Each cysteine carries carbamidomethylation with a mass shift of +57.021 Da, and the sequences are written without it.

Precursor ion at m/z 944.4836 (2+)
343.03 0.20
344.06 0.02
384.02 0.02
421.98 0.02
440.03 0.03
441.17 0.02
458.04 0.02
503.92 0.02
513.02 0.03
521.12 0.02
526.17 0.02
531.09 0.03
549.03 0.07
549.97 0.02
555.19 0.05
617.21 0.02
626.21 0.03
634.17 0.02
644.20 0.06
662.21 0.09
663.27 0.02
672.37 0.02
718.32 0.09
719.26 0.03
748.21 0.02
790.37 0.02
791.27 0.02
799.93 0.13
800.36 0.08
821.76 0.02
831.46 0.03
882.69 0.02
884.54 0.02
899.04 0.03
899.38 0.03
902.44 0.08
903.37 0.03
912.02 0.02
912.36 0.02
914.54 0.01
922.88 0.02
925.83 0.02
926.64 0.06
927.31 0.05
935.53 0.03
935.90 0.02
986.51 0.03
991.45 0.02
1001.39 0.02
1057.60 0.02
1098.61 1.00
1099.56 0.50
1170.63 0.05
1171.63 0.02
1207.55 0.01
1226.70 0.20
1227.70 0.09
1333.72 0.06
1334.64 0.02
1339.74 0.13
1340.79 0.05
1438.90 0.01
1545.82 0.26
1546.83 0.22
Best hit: SSDCVLKPVAIYPDPAR (confidence 80%); or SSDCVLKPVALYPDPAR (confidence 20%)
The I/L forms fit the peaks equally well.
Identified fragments, assuming the first: 343.03 y3 | 521.12 a5 | 531.09 b5-H2O | 549.03 b5 | 549.97 b5 M+1 | 555.19 y5 | 634.17 a6 | 644.20 b6-H2O | 662.21 b6 | 663.27 b6 M+1 | 718.32 y6 | 719.26 y6 M+1 | 790.37 b7 | 799.93 y14^2 | 831.46 y7 | 902.44 y8 | 903.37 y8 M+1 | 935.53 p-H2O^2 | 986.51 b9 | 1001.39 y9 | 1098.61 y10 | 1099.56 y10 M+1 | 1170.63 b11 | 1171.63 b11 M+1 | 1226.70 y11 | 1227.70 y11 M+1 | 1333.72 b12 | 1334.64 b12 M+1 | 1339.74 y12 | 1340.79 y12 M+1 | 1545.82 b14 | 1546.83 b14 M+1

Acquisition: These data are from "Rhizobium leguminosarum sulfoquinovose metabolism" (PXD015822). Source species: Rhizobium cf. leguminosarum. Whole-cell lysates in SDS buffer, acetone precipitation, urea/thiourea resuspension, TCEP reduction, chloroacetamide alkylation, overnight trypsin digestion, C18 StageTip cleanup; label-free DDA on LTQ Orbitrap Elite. Sample details: material: whole cell lysate; treatment: sulfoquinovose. Proteins were cut into peptides with trypsin. The instrument was LTQ Orbitrap Elite, and the fragmentation method was CID. MS2 resolution: low (0.5 m/z tolerance).